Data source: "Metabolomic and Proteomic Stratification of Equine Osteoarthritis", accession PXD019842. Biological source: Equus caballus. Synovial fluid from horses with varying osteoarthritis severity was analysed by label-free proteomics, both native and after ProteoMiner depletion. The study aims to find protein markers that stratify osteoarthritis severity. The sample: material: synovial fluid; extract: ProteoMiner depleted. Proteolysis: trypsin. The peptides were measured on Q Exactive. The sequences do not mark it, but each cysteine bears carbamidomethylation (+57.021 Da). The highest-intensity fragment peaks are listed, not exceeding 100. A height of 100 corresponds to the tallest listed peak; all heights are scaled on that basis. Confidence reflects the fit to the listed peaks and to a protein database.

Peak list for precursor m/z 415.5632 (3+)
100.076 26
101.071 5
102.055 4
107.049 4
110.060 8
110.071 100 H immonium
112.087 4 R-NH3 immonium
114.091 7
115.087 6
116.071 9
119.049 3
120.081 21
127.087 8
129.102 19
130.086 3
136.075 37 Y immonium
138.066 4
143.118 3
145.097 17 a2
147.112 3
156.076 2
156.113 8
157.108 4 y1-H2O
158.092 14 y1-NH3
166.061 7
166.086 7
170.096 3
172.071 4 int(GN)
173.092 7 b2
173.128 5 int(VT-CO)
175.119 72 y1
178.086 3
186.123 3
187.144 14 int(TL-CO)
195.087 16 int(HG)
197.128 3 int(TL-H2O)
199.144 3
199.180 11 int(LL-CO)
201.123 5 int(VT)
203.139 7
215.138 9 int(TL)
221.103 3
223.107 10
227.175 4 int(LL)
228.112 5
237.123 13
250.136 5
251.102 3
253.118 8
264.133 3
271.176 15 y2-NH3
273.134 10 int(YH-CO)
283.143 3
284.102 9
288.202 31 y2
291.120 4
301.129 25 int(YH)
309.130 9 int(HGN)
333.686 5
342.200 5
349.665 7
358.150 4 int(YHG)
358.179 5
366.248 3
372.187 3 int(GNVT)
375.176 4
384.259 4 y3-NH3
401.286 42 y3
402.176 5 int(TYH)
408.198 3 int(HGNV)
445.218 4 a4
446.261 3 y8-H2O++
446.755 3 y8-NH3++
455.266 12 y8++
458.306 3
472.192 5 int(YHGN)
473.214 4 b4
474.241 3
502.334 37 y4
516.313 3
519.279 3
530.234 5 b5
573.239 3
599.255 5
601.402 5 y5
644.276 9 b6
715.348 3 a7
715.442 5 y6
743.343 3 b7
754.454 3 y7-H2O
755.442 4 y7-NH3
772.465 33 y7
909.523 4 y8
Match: ATYHGNVTLLR
P(correct): 99%
Next best: n/a
Share of listed intensity explained: 68%
Bonds covered: 9 of 10
Protein match: Fatty acid synthase (FASN, F7DDN1)
Protein's organism: Equus caballus
Residues whose order the peaks leave open: A1-T2